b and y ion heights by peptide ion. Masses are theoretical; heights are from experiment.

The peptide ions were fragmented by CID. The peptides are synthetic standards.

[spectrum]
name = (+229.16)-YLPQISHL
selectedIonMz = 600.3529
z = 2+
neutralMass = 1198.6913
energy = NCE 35
        mz  Abundance annotation
================================
   931.545        100         b6
   844.513         77         b5
   807.472          4         y7
   731.429         46         b4
   694.388         17         y6
   534.806         48       b7²⁺
   506.318         47         b2
   469.277         11         y4
   393.234          9         b1
   356.193         29         y3
   269.161         36         y2

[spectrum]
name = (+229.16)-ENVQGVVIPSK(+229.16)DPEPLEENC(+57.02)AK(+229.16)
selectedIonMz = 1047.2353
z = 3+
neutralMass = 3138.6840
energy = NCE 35
        mz  Abundance annotation
================================
  1724.995          4        b12
  1530.731          3        y11
  1415.704         70        y10
  1391.246          3      y21²⁺
  1382.715          3      b21²⁺
  1347.196          1      b20²⁺
  1334.225          2      y20²⁺
  1284.691          4      y19²⁺
  1267.181          1      b19²⁺
  1252.710          2        b10
  1220.661          5      y18²⁺
  1210.160          4      b18²⁺
  1192.151          2      y17²⁺
  1189.608         17         y8
  1145.638          3      b17²⁺
  1142.617          5      y16²⁺
  1093.082         11      y15²⁺
  1081.117          1      b16²⁺
  1068.625         20         b8
  1036.540         10      y14²⁺
   988.014          1      y13²⁺
   979.472          3         y6
   976.049         18      b14²⁺
   955.541         20         b7
   944.498          2      y12²⁺
   863.001        100      b12²⁺
   856.473         16         b6
   850.429          6         y5
   805.488          4      b11²⁺
   757.404          6         b5
   721.386          5         y4
   700.383          8         b4
   607.344          2         y3
   595.308          1       y8²⁺
   572.324          6         b3
   473.256          5         b2
   447.313          2         y2
   376.276          3         y1
   359.213          3         b1

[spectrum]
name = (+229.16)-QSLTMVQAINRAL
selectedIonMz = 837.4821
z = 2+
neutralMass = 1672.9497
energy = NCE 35
        mz  Abundance annotation
================================
  1316.735         28        y12
  1315.724          5        b10
  1229.703         13        y11
  1201.681         13         b9
  1116.619         26        y10
  1088.597         18         b8
  1017.560         18         b7
  1015.572         18         y9
   889.501         21         b6
   884.531         13         y8
   790.433         21         b5
   785.463         18         y7
   771.935        100      b12²⁺
   736.416         77      b11²⁺
   659.393         21         b4
   658.871          8      y12²⁺
   657.404         13         y6
   615.355         10      y11²⁺
   586.367          5         y5
   558.345         13         b3
   473.283          8         y4
   445.261         15         b2
   359.240          3         y3
   358.229         13         b1

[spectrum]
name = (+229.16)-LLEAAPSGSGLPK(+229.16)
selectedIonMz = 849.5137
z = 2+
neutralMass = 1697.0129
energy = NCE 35
        mz  Abundance annotation
================================
  1355.773          9        y12
  1322.752          4        b12
  1242.689         18        y11
  1225.699         54        b11
  1113.646         36        y10
  1112.615         14        b10
  1055.593          6         b9
  1042.609         24         y9
   971.572        100         y8
   968.561          4         b8
   911.540          5         b7
   874.520          4         y7
   824.508          3         b6
   787.488          8         y6
   730.466          6         y5
   727.455         84         b5
   678.390          1      y12²⁺
   656.418         56         b4
   643.434          7         y4
   586.413         13         y3
   585.381         48         b3
   557.327          5      y10²⁺
   486.290          2       y8²⁺
   473.328         86         y2
   456.338         21         b2
   376.276         14         y1
   343.254         17         b1

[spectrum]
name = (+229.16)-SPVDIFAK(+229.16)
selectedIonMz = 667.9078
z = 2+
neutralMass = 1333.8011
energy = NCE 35
        mz  Abundance annotation
================================
  1018.613         59         y7
   959.540          9         b7
   921.561          2         y6
   888.503          9         b6
   822.492         13         y5
   741.434         12         b5
   707.465         88         y4
   628.350        100         b4
   594.381         31         y3
   513.323          7         b3
   509.810          5       y7²⁺
   447.313         16         y2
   376.276         14         y1
   317.202         30         b1

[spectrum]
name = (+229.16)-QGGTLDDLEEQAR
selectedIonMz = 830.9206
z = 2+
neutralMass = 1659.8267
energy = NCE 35
        mz  Abundance annotation
================================
  1486.722         20        b12
  1303.612         40        y12
  1287.627         20        b10
  1246.591         10        y11
  1158.584         40         b9
  1029.541         10         b8
   975.438         20         y8
   916.457         90         b7
   860.411         70         y7
   801.430         80         b6
   745.384        100         y6
   686.403         10         b5
   573.319         10         b4
   503.257         20         y4
   374.215         10         y3
   358.229         10         b1

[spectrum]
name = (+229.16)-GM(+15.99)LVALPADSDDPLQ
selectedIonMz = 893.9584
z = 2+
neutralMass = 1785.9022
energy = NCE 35
        mz  Abundance annotation
================================
  1640.840          3        b14
  1430.703         10        b12
  1315.677          2        b11
  1240.606          2        y12
  1200.650          1        b10
  1141.537         12        y11
  1113.618          4         b9
  1070.500         13        y10
   998.591          8         b8
   957.416         82         y9
   830.501        100         b6
   789.326          6         y7
   717.417         15         b5
   674.299          3         y6
   646.380         13         b4
   547.311          2         b3
   472.240          1         y4
   357.213          5         y3

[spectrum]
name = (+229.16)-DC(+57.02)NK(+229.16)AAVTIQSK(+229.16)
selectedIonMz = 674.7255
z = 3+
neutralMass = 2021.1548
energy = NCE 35
        mz  Abundance annotation
================================
  1318.719          2         b8
  1217.671          3         b7
  1118.603          4         b6
  1047.566          5         b5
  1046.641          4         y8
   976.529          8         b4
   975.604         11         y7
   904.567         18         y6
   839.490         26      y11²⁺
   823.950         11      b11²⁺
   805.498         52         y5
   780.434         35      b10²⁺
   759.474          8      y10²⁺
   716.405         34       b9²⁺
   704.450         24         y4
   702.453         14       y9²⁺
   659.863         52       b8²⁺
   619.271          7         b3
   609.339        100       b7²⁺
   591.366         46         y3
   559.805         88       b6²⁺
   524.286         34       b5²⁺
   505.228          4         b2
   488.768         11       b4²⁺
   463.308         30         y2
   376.276         19         y1
   345.197         11         b1

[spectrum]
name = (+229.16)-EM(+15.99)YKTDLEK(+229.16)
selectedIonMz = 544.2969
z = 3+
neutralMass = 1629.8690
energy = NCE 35
        mz  Abundance annotation
================================
  1013.481          2         b6
   962.572          1         y6
   898.454         18         b5
   834.477         34         y5
   797.406         33         b4
   733.429         52         y4
   669.312         46         b3
   636.839         15       y8²⁺
   628.307         18       b8²⁺
   618.402         76         y3
   563.786         23       b7²⁺
   563.321          7       y7²⁺
   507.244         97       b6²⁺
   506.248         35         b2
   505.318         98         y2
   481.790          9       y6²⁺
   449.731         41       b5²⁺
   417.742         21       y5²⁺
   399.207         13       b4²⁺
   376.276        100         y1
   367.218         12       y4²⁺
   359.213         10         b1
   309.705          7       y3²⁺
   253.163          2       y2²⁺
   188.642         13       y1²⁺

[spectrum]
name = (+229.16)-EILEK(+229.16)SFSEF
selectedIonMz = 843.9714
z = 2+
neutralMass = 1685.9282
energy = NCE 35
        mz  Abundance annotation
================================
  1328.730         15         y9
  1305.782          1         b7
  1215.646         18         y8
  1158.714          2         b6
  1102.562         14         y7
  1071.681          4         b5
   973.519         23         y6
   761.432        100       b9²⁺
   714.424         21         b4
   696.911         28       b8²⁺
   653.395         24       b7²⁺
   585.381         11         b3
   579.860         23       b6²⁺
   536.344         19       b5²⁺
   472.297         14         b2
   359.213         17         b1

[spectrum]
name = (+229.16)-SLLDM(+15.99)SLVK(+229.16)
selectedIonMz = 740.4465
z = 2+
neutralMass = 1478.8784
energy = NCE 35
        mz  Abundance annotation
================================
  1163.691          4         y8
  1104.617         16         b8
  1050.607          7         y7
  1005.549          9         b7
   937.523         12         y6
   892.465          4         b6
   822.496         42         y5
   805.433          5         b5
   675.460         23         y4
   658.397        100         b4
   588.428         10         y3
   582.349          1       y8²⁺
   543.370         21         b3
   475.344         18         y2
   430.286         16         b2
   376.276         34         y1
   317.202          9         b1

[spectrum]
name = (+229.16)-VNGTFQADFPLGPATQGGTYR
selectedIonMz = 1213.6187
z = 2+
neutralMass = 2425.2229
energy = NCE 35
        mz  Abundance annotation
================================
  1983.956          2        y19
  1873.965          2        b16
  1825.887          3        y17
  1678.818          4        y16
  1644.858          2        b14
  1550.760          9        y15
  1479.723          8        y14
  1476.768          4        b12
  1419.747          9        b11
  1364.696         79        y13
  1306.663          2        b10
  1217.627          5        y12
  1120.575          4        y11
  1062.542        100         b8
  1007.490         22        y10
   950.469         11         y9
   947.515          9         b7
   876.478         14         b6
   853.416          1         y8
   782.379          3         y7
   748.419          7         b5
   681.331          3         y6
   601.351          5         b4
   553.273          3         y5
   500.303          2         b3
   443.282          4         b2